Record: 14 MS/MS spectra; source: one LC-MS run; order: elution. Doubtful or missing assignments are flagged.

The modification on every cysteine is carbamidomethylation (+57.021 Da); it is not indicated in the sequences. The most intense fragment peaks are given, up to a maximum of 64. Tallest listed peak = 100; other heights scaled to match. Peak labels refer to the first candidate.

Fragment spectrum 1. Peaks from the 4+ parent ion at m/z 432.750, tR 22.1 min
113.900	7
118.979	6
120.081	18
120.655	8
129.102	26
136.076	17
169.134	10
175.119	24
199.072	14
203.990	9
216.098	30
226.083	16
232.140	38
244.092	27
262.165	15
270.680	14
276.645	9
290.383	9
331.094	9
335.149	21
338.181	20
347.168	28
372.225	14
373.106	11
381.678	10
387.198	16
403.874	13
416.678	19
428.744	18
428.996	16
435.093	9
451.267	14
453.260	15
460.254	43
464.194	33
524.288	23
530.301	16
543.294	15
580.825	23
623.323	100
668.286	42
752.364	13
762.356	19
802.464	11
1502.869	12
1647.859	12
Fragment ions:
175.119,y1 +R
338.181,y2 +Y
451.267,y3 +I
802.464,y6 +LTH
530.301,y8++ +KE
580.825,y9++ +T
129.102,b2++ +KK
372.225,b3 +D
136.076,imm. Y
Top candidate: KKDPVTKELTHIYR (confidence 0.99)
Mods: none; Theoretical neutral mass: 1726.9730 Da; Explained intensity: 18%; Bond coverage: 8 of 13; Protein match: Oxysterol-binding protein 1 (OSBP, P22059); Measured neutral mass: 1726.971 Da

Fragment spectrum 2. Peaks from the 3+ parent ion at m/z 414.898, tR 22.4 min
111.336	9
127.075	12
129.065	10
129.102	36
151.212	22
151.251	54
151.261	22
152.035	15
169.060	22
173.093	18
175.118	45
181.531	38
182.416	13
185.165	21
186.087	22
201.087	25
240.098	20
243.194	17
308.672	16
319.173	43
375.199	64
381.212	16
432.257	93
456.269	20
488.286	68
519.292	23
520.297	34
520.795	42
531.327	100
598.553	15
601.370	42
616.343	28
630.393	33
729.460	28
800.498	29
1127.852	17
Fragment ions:
175.118,y1 +R
375.199,y3 +AE
488.286,y4 +L
601.370,y5 +L
729.460,y6 +K
800.498,y7 +A
186.087,b2 +GQ
456.269,y8-H2O++
520.297,y9-H2O++
520.795,y9-NH3++
169.060,b2-NH3
Top candidate: GQQEAKLLAER (confidence 0.99)
Mods: none; Theoretical neutral mass: 1241.6728 Da; Explained intensity: 37%; Bond coverage: 7 of 10; Protein match: Nuclear mitotic apparatus protein 1 (NUMA1, Q14980); Measured neutral mass: 1241.672 Da

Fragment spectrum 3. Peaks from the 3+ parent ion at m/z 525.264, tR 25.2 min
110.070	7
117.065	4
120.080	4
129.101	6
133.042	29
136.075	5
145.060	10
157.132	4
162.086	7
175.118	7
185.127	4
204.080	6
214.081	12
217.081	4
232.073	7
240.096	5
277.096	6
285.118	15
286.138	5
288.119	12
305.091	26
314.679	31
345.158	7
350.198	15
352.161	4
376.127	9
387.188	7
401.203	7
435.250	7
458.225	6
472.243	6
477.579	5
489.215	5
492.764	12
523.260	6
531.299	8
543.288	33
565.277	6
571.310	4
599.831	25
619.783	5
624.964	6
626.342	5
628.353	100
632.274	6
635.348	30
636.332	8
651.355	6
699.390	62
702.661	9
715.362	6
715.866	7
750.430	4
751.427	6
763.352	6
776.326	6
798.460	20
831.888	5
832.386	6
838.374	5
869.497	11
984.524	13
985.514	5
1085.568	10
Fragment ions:
175.118,y1 +R
531.299,y5
628.353,y6 +P
314.679,y6++
699.390,y7 +A
350.198,y7++
798.460,y8 +V
869.497,y9 +A
435.250,y9++
984.524,y10 +D
492.764,y10++
1085.568,y11 +T
543.288,y11++
599.831,y12++ +L
635.348,y13++ +A
715.362,y14++ +C
145.060,b2 +SG
305.091,b3 +C
376.127,b4 +A
489.215,b5 +L
776.326,b8 +TDA
626.342,y13-H2O++
117.065,a2
277.096,a3
157.132,int(AL-CO)
185.127,int(AL)
204.080,int(CA-CO)
217.081,int(TD)
232.073,int(CA)
286.138,int(DAV)
288.119,int(TDA)
345.158,int(CAL)
387.188,int(TDAV)
401.203,int(ALTD)
133.042,imm. C(cam)
715.866,y14++ M+1
Top candidate: SGCALTDAVAPGNKGR (confidence 0.99)
Mods: only the fixed ones; Theoretical neutral mass: 1572.7678 Da; Explained intensity: 76%; Bond coverage: 11 of 15; Protein match: Ribosome quality control complex subunit TCF25 (TCF25, Q9BQ70); Measured neutral mass: 1572.770 Da

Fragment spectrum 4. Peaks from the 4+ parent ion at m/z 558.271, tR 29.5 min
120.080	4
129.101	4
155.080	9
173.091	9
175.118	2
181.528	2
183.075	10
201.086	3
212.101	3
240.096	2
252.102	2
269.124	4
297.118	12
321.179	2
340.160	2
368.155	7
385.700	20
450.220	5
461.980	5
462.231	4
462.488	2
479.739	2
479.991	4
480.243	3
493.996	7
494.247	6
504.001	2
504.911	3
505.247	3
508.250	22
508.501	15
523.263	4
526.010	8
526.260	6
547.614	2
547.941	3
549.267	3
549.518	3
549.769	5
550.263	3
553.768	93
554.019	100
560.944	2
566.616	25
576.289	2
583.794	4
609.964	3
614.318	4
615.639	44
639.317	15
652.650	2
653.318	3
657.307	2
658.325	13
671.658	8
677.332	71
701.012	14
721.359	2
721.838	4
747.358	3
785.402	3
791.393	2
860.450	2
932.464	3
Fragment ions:
175.118,y1 +R
321.179,y4++ +RYF
385.700,y5++ +E
450.220,y6++ +E
550.263,y8++ +AE
504.911,y11+++ +REQ
547.614,y12+++ +K
566.616,y13+++ +G
615.639,y14+++ +F
639.317,y15+++ +A
658.325,y16+++ +G
493.996,y16++++
677.332,y17+++ +G
508.250,y17++++
701.012,y18+++ +A
526.010,y18++++
201.086,b2 +EA
183.075,b2-H2O
240.096,b3-H2O
297.118,b4-H2O
368.155,b5-H2O
721.838,b14-H2O++
173.091,a2
553.768,p-H2O++++
554.019,p-NH3++++
120.080,imm. F
494.247,y16++++ M+1
505.247,y11+++ M+1
508.501,y17++++ M+1
526.260,y18++++ M+1
Top candidate: EAGGAFGKREQAEEERYFR (confidence 0.99)
Mods: none; Theoretical neutral mass: 2229.0563 Da; Explained intensity: 83%; Bond coverage: 13 of 18; Protein match: ATPase inhibitor, mitochondrial (ATP5IF1, Q9UII2); Measured neutral mass: 2229.055 Da

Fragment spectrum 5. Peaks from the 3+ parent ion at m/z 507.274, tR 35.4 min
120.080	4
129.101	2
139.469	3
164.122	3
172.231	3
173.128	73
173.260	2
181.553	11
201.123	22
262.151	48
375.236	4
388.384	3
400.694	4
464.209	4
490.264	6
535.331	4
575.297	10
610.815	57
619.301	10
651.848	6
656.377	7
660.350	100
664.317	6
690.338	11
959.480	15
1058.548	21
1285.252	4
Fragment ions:
262.151,y2 +SR
464.209,y4 +SD
575.297,y10++
610.815,y11++ +A
660.350,y12++ +V
201.123,b2 +SL
173.128,a2
Top candidate: SLVATRIDSISDSR (confidence 0.90)
Mods: none; Theoretical neutral mass: 1518.8002 Da; Explained intensity: 71%; Bond coverage: 5 of 13; Protein match: Probable ribonuclease ZC3H12C (ZC3H12C, Q9C0D7); Measured neutral mass: 1518.800 Da
Probably mixed in: HKWNDFAEDSLR [z=3] - y3 375.236, y4 490.264, y5 619.301, y6 690.338

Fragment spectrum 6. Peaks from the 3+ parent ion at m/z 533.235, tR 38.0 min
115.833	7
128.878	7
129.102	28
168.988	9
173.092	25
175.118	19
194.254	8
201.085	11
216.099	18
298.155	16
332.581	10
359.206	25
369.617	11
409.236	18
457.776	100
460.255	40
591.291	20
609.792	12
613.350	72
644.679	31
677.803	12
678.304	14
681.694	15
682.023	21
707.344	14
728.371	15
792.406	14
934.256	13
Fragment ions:
175.118,y1 +R
359.206,y3 +SP
460.255,y4 +T
591.291,y5 +M
677.803,y11++
216.099,a2
678.304,y11++ M+1
Top candidate: NEWKMM(+15.99)GNMTSPR (confidence 0.45) / NEWKM(+15.99)MGNMTSPR (confidence 0.40)
Protein match: Influenza virus NS1A-binding protein (IVNS1ABP, Q9Y6Y0); Measured neutral mass: 1596.683 Da

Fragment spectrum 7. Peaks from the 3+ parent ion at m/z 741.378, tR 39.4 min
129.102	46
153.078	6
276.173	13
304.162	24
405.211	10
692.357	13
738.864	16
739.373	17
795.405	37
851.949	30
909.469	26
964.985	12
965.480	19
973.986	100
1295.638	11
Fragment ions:
304.162,y2 +ER
738.864,y12++
795.405,y13++ +L
851.949,y14++ +L
909.469,y15++ +D
973.986,y16++ +E
692.357,y17+++ +K
276.173,b2 +FK
405.211,b3 +E
964.985,y16-H2O++
965.480,y16-NH3++
739.373,y12++ M+1
Top candidate: FKEDLLNNGQPRLTYEER (confidence 0.90)
Mods: none; Theoretical neutral mass: 2221.1127 Da; Explained intensity: 84%; Bond coverage: 7 of 17; Protein match: Palladin (PALLD, Q8WX93); Measured neutral mass: 2221.112 Da

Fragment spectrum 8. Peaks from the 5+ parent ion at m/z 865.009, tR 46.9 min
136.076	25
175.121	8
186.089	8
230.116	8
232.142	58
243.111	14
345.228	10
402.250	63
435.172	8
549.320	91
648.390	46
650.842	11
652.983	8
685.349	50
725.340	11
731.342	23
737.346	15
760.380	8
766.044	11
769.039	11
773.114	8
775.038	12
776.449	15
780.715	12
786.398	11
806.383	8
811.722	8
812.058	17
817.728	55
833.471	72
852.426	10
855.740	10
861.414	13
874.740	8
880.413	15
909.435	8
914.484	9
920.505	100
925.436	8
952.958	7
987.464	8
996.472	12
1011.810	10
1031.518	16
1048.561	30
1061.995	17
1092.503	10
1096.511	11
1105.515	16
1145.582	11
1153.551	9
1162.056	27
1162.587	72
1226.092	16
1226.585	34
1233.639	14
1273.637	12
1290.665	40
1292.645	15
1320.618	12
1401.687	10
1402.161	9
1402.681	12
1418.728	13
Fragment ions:
175.121,y1 +R
232.142,y2 +G
345.228,y3 +L
402.250,y4 +G
549.320,y5 +F
648.390,y6 +V
776.449,y7 +Q
833.471,y8 +G
920.505,y9 +S
1048.561,y10 +Q
1233.639,y12 +AN
1290.665,y13 +G
1418.728,y14 +Q
806.383,y37^5
685.349,b5
786.398,b6 +T
914.484,b7 +K
650.842,b11++
852.426,b14++ +KCD
909.435,b15++ +N
952.958,b16++ +S
996.472,b17++ +S
1061.995,b18++ +M
1105.515,b19++ +S
737.346,b19+++
1162.056,b20++ +L
775.038,b20+++
1226.092,b21++ +Q
817.728,b21+++
861.414,b22+++ +M
880.413,b23+++ +G
1145.582,y11-NH3
1273.637,y13-NH3
1401.687,y14-NH3
987.464,b17-H2O++
1096.511,b19-H2O++
1153.551,b20-NH3++
186.089,int(QG)
230.116,int(TQ)
243.111,int(NQ)
136.076,imm. Y
1226.585,b21++ M+1
1402.681,y14-NH3 M+1
Top candidate: RHIYDTKLGTDKCDNSSMSLQMGYTQGANQSGQVFGLGR (confidence 0.99)
Mods: only the fixed ones; Theoretical neutral mass: 4320.0110 Da; Explained intensity: 78%; Bond coverage: 28 of 38; Protein match: Calponin-2 (CNN2, Q99439); Measured neutral mass: 4320.009 Da

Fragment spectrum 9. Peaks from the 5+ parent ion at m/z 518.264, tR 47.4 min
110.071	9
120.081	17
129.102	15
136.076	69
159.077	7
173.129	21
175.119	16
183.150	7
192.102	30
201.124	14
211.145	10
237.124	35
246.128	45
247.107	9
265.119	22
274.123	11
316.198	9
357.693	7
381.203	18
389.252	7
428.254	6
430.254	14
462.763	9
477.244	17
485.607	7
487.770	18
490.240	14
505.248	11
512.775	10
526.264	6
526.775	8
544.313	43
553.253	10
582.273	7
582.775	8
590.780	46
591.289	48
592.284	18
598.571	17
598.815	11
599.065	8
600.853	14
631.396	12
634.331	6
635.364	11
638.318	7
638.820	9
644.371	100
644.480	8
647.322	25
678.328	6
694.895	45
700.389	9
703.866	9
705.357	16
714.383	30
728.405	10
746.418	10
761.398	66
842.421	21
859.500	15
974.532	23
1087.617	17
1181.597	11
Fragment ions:
175.119,y1 +R
477.244,y4 +SQS
705.357,y6 +LD
842.421,y7 +H
490.240,y8++ +H
590.780,y10++ +SN
647.322,y11++ +L
703.866,y12++ +L
428.254,b4
526.775,b9++
1181.597,b10 +E
591.289,b10++
582.273,y10-NH3++
638.318,y11-H2O++
638.820,y11-NH3++
159.077,a2
110.071,imm. H
120.081,imm. F
582.775,y10-NH3++ M+1
Top candidate: GEKIKSDFFELLSNHHLDSQSR (confidence 0.90)
Mods: none; Theoretical neutral mass: 2586.2827 Da; Explained intensity: 25%; Bond coverage: 10 of 21; Protein match: Transcription elongation regulator 1 (TCERG1, O14776); Measured neutral mass: 2586.284 Da

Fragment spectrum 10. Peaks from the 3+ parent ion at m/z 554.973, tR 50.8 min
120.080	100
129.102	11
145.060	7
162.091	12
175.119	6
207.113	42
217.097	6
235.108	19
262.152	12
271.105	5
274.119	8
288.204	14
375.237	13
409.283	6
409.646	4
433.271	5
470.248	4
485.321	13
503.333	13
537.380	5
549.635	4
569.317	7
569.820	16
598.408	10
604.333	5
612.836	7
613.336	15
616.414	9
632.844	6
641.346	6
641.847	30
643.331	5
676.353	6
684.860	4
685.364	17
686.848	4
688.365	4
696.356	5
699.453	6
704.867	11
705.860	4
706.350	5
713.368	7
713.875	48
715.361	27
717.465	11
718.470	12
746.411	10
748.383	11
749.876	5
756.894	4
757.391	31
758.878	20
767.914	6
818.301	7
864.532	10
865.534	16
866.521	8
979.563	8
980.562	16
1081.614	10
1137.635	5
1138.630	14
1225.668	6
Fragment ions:
175.119,y1 +R
288.204,y2 +L
746.411,y6
767.914,y13++
375.237,b3 +KFV
688.365,b12++
685.364,y12-H2O++
120.080,imm. F
Top candidate: KFVDEGIKTLEDLR (confidence 0.90)
Mods: none; Theoretical neutral mass: 1661.8988 Da; Explained intensity: 22%; Bond coverage: 5 of 13; Protein match: DNA polymerase beta (POLB, P06746); Measured neutral mass: 1661.897 Da

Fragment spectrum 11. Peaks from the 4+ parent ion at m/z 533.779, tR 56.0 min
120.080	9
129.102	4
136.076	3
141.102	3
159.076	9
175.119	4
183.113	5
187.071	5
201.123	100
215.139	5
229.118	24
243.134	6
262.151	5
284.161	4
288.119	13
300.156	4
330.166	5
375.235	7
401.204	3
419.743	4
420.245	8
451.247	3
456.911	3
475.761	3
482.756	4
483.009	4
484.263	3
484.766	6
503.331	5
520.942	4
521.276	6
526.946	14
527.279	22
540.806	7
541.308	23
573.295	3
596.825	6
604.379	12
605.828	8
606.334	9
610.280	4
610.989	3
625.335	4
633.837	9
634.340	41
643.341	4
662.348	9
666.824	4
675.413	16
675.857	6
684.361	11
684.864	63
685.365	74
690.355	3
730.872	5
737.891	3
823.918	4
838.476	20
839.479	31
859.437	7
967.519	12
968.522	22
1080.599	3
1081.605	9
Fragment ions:
175.119,y1 +R
610.280,y9++
666.824,y10++ +I
730.872,y11++ +K
823.918,y13++ +SV
859.437,y14++ +A
610.989,y15+++ +L
643.341,y16+++ +P
482.756,y16++++
662.348,y17+++ +G
120.080,imm. F
483.009,y16++++ M+1
Top candidate: FGPLASVKIMWPRTDEER (confidence 0.90)
Mods: none; Theoretical neutral mass: 2131.0884 Da; Explained intensity: 8%; Bond coverage: 9 of 17; Protein match: U2 snRNP-associated SURP motif-containing protein (U2SURP, O15042); Measured neutral mass: 2131.087 Da
Probably mixed in: DLTGELEYATKISR [z=3] - b2 229.118, y2 262.151, b3 330.166, y3 375.235, y4 503.331, y5 604.379, y6 675.413, y7 838.476, y8 967.519, y9 1080.599

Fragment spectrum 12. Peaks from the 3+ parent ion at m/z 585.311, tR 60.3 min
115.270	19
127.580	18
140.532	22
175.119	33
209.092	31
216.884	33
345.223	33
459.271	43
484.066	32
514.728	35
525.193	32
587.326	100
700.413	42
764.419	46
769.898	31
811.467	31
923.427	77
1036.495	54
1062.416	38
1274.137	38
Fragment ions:
175.119,y1 +R
345.223,y3 +VA
459.271,y4 +N
587.326,y5 +Q
700.413,y6 +L
764.419,y13++
209.092,b2-H2O
525.193,b5-H2O
923.427,b8-H2O
1036.495,b9-H2O
Top candidate: EPSDNLREILQNVAR (confidence 0.90)
Mods: none; Theoretical neutral mass: 1752.9119 Da; Explained intensity: 62%; Bond coverage: 6 of 14; Protein match: Rapamycin-insensitive companion of mTOR (RICTOR, Q6R327); Measured neutral mass: 1752.911 Da

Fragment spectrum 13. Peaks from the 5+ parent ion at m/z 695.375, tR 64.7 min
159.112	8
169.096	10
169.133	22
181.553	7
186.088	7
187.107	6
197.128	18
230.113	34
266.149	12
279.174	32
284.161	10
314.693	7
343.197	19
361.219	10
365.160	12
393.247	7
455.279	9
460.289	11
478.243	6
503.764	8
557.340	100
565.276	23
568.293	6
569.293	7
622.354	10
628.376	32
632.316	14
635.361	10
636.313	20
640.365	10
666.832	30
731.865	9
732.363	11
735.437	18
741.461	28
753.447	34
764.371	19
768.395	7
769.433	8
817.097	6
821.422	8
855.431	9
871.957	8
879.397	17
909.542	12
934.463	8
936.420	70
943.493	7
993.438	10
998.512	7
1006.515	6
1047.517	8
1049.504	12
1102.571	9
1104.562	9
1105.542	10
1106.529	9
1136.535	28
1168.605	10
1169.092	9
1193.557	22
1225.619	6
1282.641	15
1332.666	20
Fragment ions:
361.219,y3 +VSR
460.289,y4 +V
557.340,y5 +P
279.174,y5++
628.376,y6 +A
314.693,y6++
741.461,y7 +L
909.542,y9 +PA
455.279,y9++
635.361,b7
1006.515,b10 +WNA
503.764,b10++
632.316,b12++ +QE
731.865,b14++ +AQ
1047.517,b20++
1168.605,b22++ +LE
817.097,b23+++ +L
1282.641,b24++ +D
855.431,b24+++
169.096,b2-NH3
732.363,b14++ M+1
Top candidate: GKAHAAVWNAQEAQADFAKVLELDPALAPVVSR (confidence 0.90)
Mods: none; Theoretical neutral mass: 3471.8263 Da; Explained intensity: 36%; Bond coverage: 13 of 32; Protein match: AH receptor-interacting protein (AIP, O00170); Measured neutral mass: 3471.839 Da

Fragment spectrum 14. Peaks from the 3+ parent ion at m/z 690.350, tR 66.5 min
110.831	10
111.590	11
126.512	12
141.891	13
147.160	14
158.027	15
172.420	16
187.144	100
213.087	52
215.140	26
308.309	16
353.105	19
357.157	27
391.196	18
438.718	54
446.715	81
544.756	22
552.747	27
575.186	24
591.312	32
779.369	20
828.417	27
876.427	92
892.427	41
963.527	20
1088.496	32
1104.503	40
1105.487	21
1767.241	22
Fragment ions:
391.196,y3 +TDR
591.312,y5 +SL
892.427,y8 +PGM(+15.99)
446.715,y8++
1104.503,y10 +PD
215.140,b2 +TL
187.144,a2
213.087,int(PD)
Top candidate: TLPGWPVTLPDPGM(+15.99)SLTDR (confidence 0.70) / TLPGWPVTLPDP(+15.99)GMSLTDR (confidence 0.10) / TLP(+15.99)GWPVTLPDPGMSLTDR (confidence 0.05) / anything else (confidence 0.15)
Protein match: Interferon regulatory factor 3 (IRF3, Q14653); Measured neutral mass: 2068.028 Da

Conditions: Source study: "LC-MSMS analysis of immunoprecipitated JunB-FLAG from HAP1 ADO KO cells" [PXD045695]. Sampled organism(s): Homo sapiens. Experimental condition: strain: HAP1; material: cells; genotype: ADO knockout, transfected with JUNB-FLAG plasmid; health: chronic myelogenous leukemia derived cell line; treatment: non-targeting control siRNA; dose: 25 nM siRNA; medium: IMDM; extract: JUNB-FLAG immunoprecipitation (Flag-Trap), Arg-C digest. Acquisition: HCD on Orbitrap Eclipse.